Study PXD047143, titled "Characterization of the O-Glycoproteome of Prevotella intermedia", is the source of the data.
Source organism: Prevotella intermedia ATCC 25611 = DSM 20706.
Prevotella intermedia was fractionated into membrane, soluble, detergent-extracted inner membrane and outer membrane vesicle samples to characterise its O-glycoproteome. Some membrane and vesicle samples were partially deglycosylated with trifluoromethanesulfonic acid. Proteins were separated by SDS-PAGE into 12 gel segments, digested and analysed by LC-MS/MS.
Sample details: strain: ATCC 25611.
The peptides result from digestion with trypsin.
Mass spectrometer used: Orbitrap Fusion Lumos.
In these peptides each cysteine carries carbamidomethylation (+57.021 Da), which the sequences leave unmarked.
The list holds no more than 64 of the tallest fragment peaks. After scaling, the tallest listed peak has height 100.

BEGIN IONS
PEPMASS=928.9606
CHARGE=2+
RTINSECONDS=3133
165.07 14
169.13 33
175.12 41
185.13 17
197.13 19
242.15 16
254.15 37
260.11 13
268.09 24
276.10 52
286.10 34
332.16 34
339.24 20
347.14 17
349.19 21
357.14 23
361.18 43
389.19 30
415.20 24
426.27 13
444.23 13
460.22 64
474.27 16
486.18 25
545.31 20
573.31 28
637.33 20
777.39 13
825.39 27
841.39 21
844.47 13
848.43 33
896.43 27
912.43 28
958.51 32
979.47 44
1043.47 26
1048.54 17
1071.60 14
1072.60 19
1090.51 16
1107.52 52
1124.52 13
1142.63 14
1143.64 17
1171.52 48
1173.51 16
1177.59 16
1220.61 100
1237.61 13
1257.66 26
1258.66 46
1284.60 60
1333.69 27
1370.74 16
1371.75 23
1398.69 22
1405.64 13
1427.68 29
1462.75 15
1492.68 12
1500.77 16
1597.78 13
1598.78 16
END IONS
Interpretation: LAM[+15.9949]QIIQM[+15.9949]AGMYLGER
Match confidence: 0.60
Other possibilities: LAM[+15.9949]QIIQMAGM[+15.9949]YLGER (prob. 0.40)
Localization is not certain.
Precursor neutral mass: 1855.907 Da
Ion assignments for the leading candidate:
- y1, 175.12
- y3, 361.18
- y4, 474.27
- y5, 637.33
- y7, 825.39
- y8, 896.43
- y9, 1043.47
- y10, 1171.52
- y11, 1284.60
- b2, 185.13
- b3, 332.16
- b4, 460.22
- b5, 573.31
- y9-CH4SO, 979.47
- y10-CH4SO, 1107.52
- y11-CH4SO, 1220.61
- y12-CH4SO, 1333.69
- a5, 545.31
- int. AGM, 260.11
- int. M[+15.9949]AG, 276.10
- int. AM[+15.9949]Q, 347.14
- int. M[+15.9949]QI, 389.19